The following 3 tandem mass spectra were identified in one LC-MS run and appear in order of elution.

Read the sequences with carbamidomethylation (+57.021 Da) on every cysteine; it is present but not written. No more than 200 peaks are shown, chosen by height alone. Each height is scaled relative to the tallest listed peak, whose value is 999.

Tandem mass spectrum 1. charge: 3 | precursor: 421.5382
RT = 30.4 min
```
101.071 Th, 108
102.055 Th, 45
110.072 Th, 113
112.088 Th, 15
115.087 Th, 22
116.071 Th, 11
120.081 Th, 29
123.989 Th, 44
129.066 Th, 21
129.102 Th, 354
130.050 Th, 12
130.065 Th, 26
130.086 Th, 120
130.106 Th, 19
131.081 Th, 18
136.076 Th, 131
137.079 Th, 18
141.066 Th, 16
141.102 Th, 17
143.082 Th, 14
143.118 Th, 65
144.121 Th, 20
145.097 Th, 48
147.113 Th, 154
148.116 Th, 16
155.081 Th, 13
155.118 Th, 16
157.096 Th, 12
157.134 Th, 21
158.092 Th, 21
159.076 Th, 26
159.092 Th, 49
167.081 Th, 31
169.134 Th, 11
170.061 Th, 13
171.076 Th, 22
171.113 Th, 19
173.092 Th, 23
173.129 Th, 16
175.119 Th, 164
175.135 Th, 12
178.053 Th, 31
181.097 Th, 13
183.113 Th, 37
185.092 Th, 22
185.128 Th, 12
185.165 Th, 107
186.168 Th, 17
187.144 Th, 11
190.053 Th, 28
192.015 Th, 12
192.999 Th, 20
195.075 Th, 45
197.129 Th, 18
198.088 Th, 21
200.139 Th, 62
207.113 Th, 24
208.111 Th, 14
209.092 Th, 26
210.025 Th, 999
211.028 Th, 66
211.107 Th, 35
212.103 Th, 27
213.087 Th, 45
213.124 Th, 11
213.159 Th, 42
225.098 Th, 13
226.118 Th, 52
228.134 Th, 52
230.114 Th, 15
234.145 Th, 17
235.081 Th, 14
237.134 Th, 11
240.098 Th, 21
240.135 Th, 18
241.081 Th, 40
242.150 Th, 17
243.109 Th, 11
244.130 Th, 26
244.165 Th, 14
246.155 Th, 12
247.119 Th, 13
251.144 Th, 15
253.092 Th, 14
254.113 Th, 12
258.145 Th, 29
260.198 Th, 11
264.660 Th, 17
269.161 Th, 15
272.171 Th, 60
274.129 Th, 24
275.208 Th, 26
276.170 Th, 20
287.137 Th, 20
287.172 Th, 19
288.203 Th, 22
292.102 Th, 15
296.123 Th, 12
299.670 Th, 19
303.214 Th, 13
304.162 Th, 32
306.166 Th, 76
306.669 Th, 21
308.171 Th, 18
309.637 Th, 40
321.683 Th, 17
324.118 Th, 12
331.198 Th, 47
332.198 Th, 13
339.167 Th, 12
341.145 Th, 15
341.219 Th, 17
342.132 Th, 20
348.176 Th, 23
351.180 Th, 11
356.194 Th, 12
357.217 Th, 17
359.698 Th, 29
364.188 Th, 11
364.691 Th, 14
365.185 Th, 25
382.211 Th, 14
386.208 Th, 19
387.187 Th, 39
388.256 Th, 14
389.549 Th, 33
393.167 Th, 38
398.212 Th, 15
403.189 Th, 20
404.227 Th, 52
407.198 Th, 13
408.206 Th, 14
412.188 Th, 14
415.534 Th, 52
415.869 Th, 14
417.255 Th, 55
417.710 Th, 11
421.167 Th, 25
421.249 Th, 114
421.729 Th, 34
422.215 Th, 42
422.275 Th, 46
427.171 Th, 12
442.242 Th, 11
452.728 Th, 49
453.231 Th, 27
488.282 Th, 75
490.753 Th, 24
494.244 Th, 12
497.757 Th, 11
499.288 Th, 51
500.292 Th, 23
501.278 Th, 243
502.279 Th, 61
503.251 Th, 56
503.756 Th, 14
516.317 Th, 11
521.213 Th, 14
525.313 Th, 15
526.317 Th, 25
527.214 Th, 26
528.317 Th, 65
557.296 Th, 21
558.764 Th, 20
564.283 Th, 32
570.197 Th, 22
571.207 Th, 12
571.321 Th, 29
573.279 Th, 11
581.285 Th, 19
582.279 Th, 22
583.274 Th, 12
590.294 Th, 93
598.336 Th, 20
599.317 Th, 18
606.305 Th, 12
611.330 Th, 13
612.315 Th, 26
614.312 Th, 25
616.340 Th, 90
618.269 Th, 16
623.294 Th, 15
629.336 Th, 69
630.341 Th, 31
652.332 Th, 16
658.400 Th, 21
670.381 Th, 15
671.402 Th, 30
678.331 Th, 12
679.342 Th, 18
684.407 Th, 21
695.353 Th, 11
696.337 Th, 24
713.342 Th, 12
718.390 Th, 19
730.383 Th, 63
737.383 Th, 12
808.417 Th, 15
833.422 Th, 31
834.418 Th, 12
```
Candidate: QETADKWQEK
ID confidence: near certain, 99%
Chemical formula: C54H83N15O20 | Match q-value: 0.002 | Protein's organism: Mus musculus | Precursor neutral mass: 1261.593 Da
Identified fragments: 101.071 = a1 | 102.055 = imm(E) | 129.102 = y1-H2O | 130.086 = y1-NH3 | 147.113 = y1 | 148.116 = y1 isotope | 159.092 = imm(W) | 230.114 = a2 | 240.098 = b2-H2O | 241.081 = b2-NH3 | 258.145 = y2-H2O | 287.137 = y4-NH3++ | 341.145 = b3-H2O | 342.132 = b3-NH3 | 351.180 = y5-NH3++ | 359.698 = y5++ | 386.208 = y3-H2O | 387.187 = y3-NH3 | 408.206 = y6-H2O++ | 412.188 = b4-H2O | 415.534 = parent-H2O+++ | 415.869 = parent-H2O+++ isotope | 452.728 = y7++ | 453.231 = y7++ isotope | 494.244 = y8-H2O++ | 503.251 = y8++ | 503.756 = y8++ isotope | 527.214 = b5-H2O | 558.764 = y9-H2O++ | 590.294 = y4 | 718.390 = y5 | 833.422 = y6 | 834.418 = y6 isotope

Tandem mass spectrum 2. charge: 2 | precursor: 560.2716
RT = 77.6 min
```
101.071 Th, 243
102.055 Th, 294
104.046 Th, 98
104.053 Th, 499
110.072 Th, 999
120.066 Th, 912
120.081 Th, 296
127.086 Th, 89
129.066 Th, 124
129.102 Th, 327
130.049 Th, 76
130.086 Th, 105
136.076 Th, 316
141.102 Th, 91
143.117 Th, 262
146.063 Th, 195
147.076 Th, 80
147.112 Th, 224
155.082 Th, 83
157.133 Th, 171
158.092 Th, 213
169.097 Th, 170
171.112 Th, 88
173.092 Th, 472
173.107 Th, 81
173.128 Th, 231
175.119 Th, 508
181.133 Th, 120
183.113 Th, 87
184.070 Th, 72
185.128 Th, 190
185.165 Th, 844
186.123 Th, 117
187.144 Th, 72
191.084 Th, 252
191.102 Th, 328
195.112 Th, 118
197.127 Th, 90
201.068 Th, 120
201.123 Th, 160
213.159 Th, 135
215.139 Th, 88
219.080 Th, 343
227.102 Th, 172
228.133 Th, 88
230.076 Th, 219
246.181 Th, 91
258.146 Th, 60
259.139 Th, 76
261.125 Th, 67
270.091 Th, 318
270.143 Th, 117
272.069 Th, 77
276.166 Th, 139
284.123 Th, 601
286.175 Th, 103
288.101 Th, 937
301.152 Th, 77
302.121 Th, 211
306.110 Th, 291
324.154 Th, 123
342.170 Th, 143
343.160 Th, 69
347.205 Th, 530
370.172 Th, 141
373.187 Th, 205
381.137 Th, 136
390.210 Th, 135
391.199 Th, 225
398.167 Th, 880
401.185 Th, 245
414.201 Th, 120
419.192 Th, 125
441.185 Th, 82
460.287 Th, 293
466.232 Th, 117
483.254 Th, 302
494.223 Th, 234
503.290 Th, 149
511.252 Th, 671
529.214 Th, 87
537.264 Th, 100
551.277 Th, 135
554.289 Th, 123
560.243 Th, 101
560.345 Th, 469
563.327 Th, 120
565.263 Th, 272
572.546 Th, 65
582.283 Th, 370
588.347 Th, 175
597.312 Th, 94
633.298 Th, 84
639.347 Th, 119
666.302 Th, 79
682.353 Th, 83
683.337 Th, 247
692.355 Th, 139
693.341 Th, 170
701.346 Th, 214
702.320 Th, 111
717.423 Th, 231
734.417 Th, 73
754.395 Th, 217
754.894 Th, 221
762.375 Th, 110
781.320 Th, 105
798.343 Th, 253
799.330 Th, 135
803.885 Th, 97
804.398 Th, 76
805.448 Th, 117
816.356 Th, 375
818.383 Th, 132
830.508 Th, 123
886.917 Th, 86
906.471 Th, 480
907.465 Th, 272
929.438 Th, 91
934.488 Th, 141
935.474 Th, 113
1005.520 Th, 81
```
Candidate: MSSLPADNLAT
ID confidence: near certain, 99%
Chemical formula: C46H78N12O18S | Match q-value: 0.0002 | Protein's organism: Mus musculus | Precursor neutral mass: 1118.529 Da
Identified fragments: 102.055 = y1-H2O | 104.053 = imm(M) | 120.066 = y1 | 173.092 = y2-H2O | 191.084 = a2 | 191.102 = y2 | 201.068 = b2-H2O | 219.080 = b2 | 284.123 = internal-PAD | 286.175 = y3-H2O | 288.101 = b3-H2O | 306.110 = b3 | 343.160 = internal-DNL | 391.199 = a4 | 398.167 = internal-PADN | 401.185 = b4-H2O | 414.201 = internal-ADNL | 419.192 = b4 | 511.252 = internal-PADNL | 683.337 = y7-H2O | 701.346 = y7 | 702.320 = b7 | 798.343 = b8-H2O | 799.330 = b8-NH3 | 816.356 = b8 | 929.438 = b9

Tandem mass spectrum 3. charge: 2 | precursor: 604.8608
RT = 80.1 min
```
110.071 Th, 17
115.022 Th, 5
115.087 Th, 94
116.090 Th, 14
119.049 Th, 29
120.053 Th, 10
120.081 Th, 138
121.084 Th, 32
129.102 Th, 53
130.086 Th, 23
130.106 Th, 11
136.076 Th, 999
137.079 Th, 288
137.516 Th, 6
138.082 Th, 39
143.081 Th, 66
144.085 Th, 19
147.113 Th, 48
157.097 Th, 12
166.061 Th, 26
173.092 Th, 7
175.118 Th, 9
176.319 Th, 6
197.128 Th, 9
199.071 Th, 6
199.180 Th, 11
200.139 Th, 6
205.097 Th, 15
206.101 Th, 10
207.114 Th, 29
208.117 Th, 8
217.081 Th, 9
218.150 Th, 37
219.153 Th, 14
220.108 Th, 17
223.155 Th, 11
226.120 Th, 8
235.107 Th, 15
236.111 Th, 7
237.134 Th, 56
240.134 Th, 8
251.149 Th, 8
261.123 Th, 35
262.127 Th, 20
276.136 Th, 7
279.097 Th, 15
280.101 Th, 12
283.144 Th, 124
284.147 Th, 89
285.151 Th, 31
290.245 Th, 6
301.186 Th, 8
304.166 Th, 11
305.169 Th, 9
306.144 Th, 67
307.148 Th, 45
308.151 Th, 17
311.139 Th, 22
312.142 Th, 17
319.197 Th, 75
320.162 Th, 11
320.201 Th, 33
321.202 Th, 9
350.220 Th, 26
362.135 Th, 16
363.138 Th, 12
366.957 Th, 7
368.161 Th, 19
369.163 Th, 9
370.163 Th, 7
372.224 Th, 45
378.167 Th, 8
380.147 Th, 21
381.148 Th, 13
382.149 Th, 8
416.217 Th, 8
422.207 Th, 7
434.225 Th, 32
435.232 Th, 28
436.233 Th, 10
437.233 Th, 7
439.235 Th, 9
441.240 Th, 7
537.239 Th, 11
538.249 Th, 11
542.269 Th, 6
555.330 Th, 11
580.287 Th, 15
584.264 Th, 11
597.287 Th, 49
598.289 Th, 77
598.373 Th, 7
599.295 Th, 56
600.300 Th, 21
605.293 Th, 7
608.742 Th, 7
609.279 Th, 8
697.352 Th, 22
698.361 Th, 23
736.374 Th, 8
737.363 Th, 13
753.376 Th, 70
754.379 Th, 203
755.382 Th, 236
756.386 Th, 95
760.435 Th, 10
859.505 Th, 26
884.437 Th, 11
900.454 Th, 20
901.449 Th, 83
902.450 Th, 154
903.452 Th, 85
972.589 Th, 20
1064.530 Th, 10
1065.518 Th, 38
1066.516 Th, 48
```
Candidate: VHIVLFQPQK
ID confidence: very likely, 90%
Chemical formula: C58H93N15O13 | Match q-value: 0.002 | Protein's organism: Mus musculus | Precursor neutral mass: 1207.707 Da
Identified fragments: 110.071 = imm(H) | 120.081 = imm(F) | 121.084 = imm(F) isotope | 129.102 = y1-H2O | 130.086 = y1-NH3 | 130.106 = y1-H2O isotope | 147.113 = y1 | 237.134 = b2 | 350.220 = b3 | 372.224 = y3 | 555.330 = y9++ | 760.435 = y6 | 859.505 = y7 | 972.589 = y8
Apparently also in the isolation window: AAYFGVYDTAK (2+), giving 143.081 = b2 | 218.150 = y2 | 306.144 = b3 | 319.197 = y3 | 434.225 = y4 | 597.287 = y5 | 753.376 = y7

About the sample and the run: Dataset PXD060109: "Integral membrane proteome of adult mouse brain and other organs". Sample: Mus musculus. Sample conditions: genotype: wild type; material: forebrain; extract: integral membrane fraction (carbonate-extracted); time: adult. Digest: trypsin.